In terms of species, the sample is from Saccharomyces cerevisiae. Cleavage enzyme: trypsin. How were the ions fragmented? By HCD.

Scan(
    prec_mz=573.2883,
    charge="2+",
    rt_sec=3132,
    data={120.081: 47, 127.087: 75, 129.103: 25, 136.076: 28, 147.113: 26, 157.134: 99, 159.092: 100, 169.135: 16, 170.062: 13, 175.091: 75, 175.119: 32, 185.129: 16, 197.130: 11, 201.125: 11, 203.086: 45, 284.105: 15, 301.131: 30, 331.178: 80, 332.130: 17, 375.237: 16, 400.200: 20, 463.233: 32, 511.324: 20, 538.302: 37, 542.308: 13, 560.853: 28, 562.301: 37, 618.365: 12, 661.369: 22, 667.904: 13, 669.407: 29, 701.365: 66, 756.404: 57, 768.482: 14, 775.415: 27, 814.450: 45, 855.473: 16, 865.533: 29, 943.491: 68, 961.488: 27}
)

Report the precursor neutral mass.
The calculation (m/z − 1.00728) × 2 returns 1144.562 Da.

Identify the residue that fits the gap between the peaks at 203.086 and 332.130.
The gap amounts to 129.044; the matching residue is glutamate (E) at residue mass 129.043.

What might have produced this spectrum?
AMELYYSLR
Estimated probability: 99%

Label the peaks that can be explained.
136.076 = imm Y, 175.091 = a2, 175.119 = y1, 203.086 = b2, 332.130 = b3, 375.237 = y3, 538.302 = y4, 701.365 = y5, 814.450 = y6, 943.491 = y7